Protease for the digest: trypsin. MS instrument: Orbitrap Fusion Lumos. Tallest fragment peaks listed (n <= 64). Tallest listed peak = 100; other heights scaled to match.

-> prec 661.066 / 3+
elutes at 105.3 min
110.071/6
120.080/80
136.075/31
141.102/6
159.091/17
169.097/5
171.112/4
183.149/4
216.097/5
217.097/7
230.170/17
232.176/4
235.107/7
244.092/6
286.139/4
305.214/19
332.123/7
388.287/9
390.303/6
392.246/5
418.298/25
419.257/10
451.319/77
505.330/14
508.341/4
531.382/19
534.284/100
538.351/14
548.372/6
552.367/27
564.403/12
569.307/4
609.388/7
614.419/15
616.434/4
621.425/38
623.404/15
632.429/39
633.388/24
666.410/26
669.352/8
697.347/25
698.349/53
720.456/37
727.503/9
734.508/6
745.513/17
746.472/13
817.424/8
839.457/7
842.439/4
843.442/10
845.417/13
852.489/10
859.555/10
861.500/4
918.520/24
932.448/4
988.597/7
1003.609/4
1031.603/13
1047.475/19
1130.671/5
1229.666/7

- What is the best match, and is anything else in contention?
    [TMTpro]-ILTINEDGSLGLK[TMTpro], very strong

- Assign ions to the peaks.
    451.32 y1
  632.43 b3
  621.43 y3
  418.30 b1
  305.21 tag ion
  531.38 b2
  745.51 b4
  614.42 b3-H2O
  564.40 y2
  859.56 b5
  727.50 b4-H2O
  1229.67 b9-H2O
  988.60 b6
  390.30 a1
  734.51 y4

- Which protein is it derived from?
  Zinc finger protein 148 (Znf148, Q61624), residues 154 to 166 (shared; other genes: 1).